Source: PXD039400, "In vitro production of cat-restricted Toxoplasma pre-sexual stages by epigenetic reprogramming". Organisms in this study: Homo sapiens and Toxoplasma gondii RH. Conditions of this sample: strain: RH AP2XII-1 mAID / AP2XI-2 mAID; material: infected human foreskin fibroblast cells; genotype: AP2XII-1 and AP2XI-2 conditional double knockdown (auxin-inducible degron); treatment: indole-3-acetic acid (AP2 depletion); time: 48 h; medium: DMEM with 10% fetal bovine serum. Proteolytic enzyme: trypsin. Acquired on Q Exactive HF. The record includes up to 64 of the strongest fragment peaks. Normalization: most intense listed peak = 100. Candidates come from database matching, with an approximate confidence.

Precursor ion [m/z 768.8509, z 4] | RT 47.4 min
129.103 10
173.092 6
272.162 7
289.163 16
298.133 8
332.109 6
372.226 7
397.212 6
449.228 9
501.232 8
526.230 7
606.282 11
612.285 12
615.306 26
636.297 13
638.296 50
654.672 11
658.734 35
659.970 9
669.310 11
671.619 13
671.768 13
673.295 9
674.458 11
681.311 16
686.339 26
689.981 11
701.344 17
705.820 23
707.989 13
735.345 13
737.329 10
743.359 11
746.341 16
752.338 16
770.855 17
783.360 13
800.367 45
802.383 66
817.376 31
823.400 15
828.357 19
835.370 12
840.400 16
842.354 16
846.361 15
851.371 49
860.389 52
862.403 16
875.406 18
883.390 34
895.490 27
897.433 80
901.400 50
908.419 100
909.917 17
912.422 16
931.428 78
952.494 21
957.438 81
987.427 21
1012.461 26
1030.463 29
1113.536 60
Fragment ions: 615.306 = y6, 686.339 = y7, 1113.536 = y11, 860.389 = y17++, 606.282 = y18+++, 957.438 = y19++, 1030.463 = b10, 851.371 = b17++, 129.103 = y1-H2O, 501.232 = y5-NH3, 669.310 = y7-NH3, 783.360 = y8-H2O, 912.422 = y9-NH3, 397.212 = b4-H2O, 897.433 = b9-H2O, 1012.461 = b10-H2O, 842.354 = b17-H2O++, 173.092 = a2
Call: EALTGEDKADEPPSSSSEEPSKDAPANDAK
Confidence: 90%
Competing matches: none
Calculated monoisotopic mass: 3071.3691 Da | Bond coverage: 8 of 29 | Protein: Uncharacterized protein (BN1205_063510, B9Q6X0) | Species: Toxoplasma gondii | Order not shown by the fragments: E1-D10, P20-D23, P25-K30